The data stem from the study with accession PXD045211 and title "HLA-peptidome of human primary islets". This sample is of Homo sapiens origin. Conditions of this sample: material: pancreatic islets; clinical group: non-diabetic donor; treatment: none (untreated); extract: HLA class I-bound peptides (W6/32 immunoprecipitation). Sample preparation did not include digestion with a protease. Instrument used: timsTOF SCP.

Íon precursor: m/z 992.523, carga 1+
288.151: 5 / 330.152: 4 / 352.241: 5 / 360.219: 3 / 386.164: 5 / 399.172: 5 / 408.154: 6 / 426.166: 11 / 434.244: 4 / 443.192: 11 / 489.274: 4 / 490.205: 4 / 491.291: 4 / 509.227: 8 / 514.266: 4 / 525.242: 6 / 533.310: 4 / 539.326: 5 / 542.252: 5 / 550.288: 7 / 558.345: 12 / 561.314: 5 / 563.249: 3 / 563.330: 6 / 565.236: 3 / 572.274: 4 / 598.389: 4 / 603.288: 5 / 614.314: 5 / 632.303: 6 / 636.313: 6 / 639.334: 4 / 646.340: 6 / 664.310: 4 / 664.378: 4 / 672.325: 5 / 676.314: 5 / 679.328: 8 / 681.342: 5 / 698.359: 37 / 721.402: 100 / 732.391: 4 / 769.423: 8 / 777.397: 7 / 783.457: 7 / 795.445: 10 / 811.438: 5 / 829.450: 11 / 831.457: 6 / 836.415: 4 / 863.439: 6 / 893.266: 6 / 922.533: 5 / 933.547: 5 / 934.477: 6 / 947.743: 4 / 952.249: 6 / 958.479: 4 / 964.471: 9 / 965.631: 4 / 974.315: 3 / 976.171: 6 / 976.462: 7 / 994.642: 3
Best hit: GVDGNVRLY
Reliability: secure
Modifications: none; Calculated monoisotopic mass: 991.5087 Da; Explained intensity: 43%; Bond coverage: 7 of 8; Protein's organism: Homo sapiens; Precursor neutral mass: 991.516 Da; Residues whose order the peaks leave open: G1-V2
Peak assignments:
m/z 386.16: int(VDGN)
m/z 426.17: b5-NH3
m/z 443.19: b5
m/z 514.27: a6
m/z 525.24: b6-NH3
m/z 533.31: y4-NH3
m/z 542.25: b6
m/z 664.38: y5
m/z 681.34: b7-NH3
m/z 698.36: b7
m/z 721.40: y6
m/z 783.46: a8
m/z 811.44: b8
m/z 836.42: y7